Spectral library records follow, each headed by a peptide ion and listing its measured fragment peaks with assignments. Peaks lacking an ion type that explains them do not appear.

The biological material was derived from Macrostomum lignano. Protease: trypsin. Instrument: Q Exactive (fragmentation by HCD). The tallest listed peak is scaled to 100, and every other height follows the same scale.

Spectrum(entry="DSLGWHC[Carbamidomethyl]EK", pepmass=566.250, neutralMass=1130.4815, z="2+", mz_values=np.array([816.347, 129.102, 110.072, 573.245, 436.186, 175.071, 203.067, 147.113, 159.092, 173.129, 130.087, 298.097, 143.118, 298.140, 465.218, 759.323, 171.113, 408.676, 373.173, 381.167, 201.124, 102.055, 929.433, 380.166, 258.145]), intensity_values=np.array([100, 75, 74, 70, 67, 56, 48, 48, 47, 45, 41, 29, 24, 21, 20, 19, 12, 12, 12, 12, 11, 11, 9, 7, 7]), assignment=["y6", "y1-H2O", "imm H", "y4", "y3", "a2", "b2", "y1", "imm W", "internal SL-CO", "y1-NH3", "internal HC[Carbamidomethyl]", "internal LG-CO", "b3-H2O", "y7++", "y5", "internal LG", "y6++", "b4", "internal GWH", "internal SL", "imm E", "y7", "y5++", "y2-H2O"])
Confidence in the match: confident

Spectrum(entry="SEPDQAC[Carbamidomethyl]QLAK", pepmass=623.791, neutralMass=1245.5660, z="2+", mz_values=np.array([129.103, 189.087, 515.754, 147.113, 933.449, 217.082, 1030.501, 801.390, 690.359, 341.146, 818.419, 218.150, 101.072, 619.323, 130.086, 102.055, 133.043, 412.182]), intensity_values=np.array([100, 97, 97, 65, 64, 56, 54, 51, 47, 42, 38, 37, 31, 24, 23, 21, 21, 21]), assignment=["y1-H2O", "a2", "y9++", "y1", "y8", "b2", "y9", "y7-NH3", "y6", "internal PDQ", "y7", "y2", "imm Q", "y5", "y1-NH3", "imm E", "imm C(cam)", "internal PDQA"])
Confidence in the match: confident

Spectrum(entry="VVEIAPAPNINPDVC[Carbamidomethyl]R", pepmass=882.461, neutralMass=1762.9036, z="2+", mz_values=np.array([1252.611, 328.187, 199.144, 1084.521, 171.149, 646.298, 243.134, 413.240, 229.118, 434.218, 441.270, 1323.650, 215.139, 760.341, 212.103, 314.171, 342.202, 542.765, 169.097, 175.119, 325.187, 1155.562, 413.276, 141.102, 873.423, 512.309, 1235.577, 296.160, 185.129, 439.230, 335.150, 662.327, 484.314, 240.134, 102.056, 607.317, 987.472, 1436.725]), intensity_values=np.array([100, 66, 43, 28, 25, 19, 19, 18, 16, 16, 16, 15, 13, 12, 12, 12, 11, 11, 9, 9, 8, 8, 7, 6, 5, 5, 5, 5, 5, 5, 5, 4, 4, 4, 2, 2, 2, 2]), assignment=["y11", "b3", "b2", "y9", "a2", "y5", "internal EI", "internal VEIA", "internal VE", "y3", "b4", "y12", "internal EI-CO", "y6", "internal PN", "internal EIA", "internal VEI", "y9++", "internal AP", "y1", "internal PNI", "y10", "a4", "internal AP-CO", "y7", "b5", "y11-NH3", "internal EIA-H2O", "internal IA", "internal PNIN", "y2", "y12++", "a5", "internal APA", "imm E", "internal PAPNIN", "y8", "y13"])
Confidence in the match: confident

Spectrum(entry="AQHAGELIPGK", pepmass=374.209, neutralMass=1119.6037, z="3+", mz_values=np.array([301.187, 129.103, 204.135, 594.264, 147.113, 110.072, 130.087, 707.348, 337.162, 186.123, 465.224, 151.097, 679.353, 408.200, 395.168, 566.268, 319.152, 459.247, 283.175, 102.056, 414.271, 297.636]), intensity_values=np.array([100, 67, 65, 38, 37, 25, 24, 22, 20, 13, 11, 10, 10, 8, 7, 6, 6, 6, 5, 3, 3, 3]), assignment=["y3", "y1-H2O", "y2", "b6", "y1", "imm H", "y1-NH3", "b7", "b3", "y2-H2O", "b5", "y3++", "a7", "b4", "internal HAGE", "a6", "b3-H2O", "b9++", "y3-H2O", "imm E", "y4", "b6++"])
Confidence in the match: confident